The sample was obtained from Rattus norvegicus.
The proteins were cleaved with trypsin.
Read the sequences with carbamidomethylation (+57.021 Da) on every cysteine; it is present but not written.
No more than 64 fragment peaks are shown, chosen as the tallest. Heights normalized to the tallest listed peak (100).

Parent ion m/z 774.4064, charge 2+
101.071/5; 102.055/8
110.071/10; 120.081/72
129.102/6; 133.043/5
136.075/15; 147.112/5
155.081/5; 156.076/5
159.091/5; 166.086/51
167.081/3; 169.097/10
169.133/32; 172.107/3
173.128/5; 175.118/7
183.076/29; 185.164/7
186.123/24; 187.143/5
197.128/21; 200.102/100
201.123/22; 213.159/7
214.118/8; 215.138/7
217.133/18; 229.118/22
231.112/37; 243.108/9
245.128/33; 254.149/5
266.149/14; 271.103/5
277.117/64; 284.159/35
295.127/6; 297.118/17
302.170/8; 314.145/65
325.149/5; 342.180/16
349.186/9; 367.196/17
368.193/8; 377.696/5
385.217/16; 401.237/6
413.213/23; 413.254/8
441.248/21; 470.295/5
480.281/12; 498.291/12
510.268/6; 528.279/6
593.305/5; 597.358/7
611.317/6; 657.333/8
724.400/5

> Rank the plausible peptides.
1. AQNVPFPVSTLVEF - 99%

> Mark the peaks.
mz,ion
101.071,immonium Q
102.055,immonium E
120.081,immonium F
166.086,y1
169.133,int. VP-CO
172.107,a2
183.076,b2-NH3
185.164,int. LV-CO
186.123,int. NV-CO
187.143,int. TL-CO
197.128,int. VP
200.102,b2
201.123,int. VE-CO
213.159,int. LV
214.118,int. NV
215.138,int. TL
217.133,int. PF-CO
229.118,int. VE
243.108,int. QN
245.128,int. PF
266.149,int. PVS-H2O
277.117,y2-H2O
284.159,int. PVS
295.127,y2
297.118,b3-NH3
302.170,int. STL
314.145,b3
342.180,int. PFP
385.217,a4
401.237,int. VSTL
413.213,b4
441.248,int. VPFP
498.291,int. PVSTL
510.268,b5
528.279,int. PFPVS
597.358,int. PVSTLV
657.333,b6

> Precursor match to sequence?
From the calculated m/z, 774.4088, an error of -3.2 ppm follows.

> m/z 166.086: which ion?
The ion y1 gives the peak at m/z 166.086; it corresponds to the last residue (F), charge 1+.

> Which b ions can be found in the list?
b2, b3, b4, b5 and b6.

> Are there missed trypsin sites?
No missed sites.